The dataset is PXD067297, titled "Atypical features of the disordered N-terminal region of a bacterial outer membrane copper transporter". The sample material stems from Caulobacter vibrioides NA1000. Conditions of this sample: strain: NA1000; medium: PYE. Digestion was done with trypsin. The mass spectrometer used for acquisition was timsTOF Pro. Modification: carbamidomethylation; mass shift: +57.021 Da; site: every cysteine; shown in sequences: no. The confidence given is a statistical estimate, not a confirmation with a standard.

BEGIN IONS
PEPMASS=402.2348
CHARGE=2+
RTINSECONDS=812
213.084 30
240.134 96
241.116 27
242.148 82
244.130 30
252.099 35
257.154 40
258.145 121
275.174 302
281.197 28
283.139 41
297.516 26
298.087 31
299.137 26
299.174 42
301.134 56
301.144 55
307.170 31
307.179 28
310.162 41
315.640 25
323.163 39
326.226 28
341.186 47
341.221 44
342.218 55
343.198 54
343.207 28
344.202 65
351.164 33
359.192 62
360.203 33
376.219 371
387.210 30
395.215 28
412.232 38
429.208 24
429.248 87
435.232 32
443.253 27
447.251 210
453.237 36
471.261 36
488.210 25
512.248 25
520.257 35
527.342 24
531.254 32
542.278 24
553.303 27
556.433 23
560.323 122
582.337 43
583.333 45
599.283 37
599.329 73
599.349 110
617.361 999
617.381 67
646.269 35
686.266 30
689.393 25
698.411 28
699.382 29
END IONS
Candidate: SVGLATQK [99%]
Formula: C34H62N10O12; Explained intensity: 56%; Order not shown by the fragments: S1-V2, Q7-K8
What each peak is:
| m/z | ion |
|---|---|
| 275.174 | y2 |
| 376.219 | y3 |
| 447.251 | y4 |
| 617.361 | y6 |
| 244.130 | b3 |
| 258.145 | y2-NH3 |
| 359.192 | y3-NH3 |
| 429.248 | y4-H2O |
| 599.349 | y6-H2O |
| 698.411 | y7-H2O |
| 242.148 | internal GLA |
| 341.221 | internal VGLA |
| 343.198 | internal GLAT |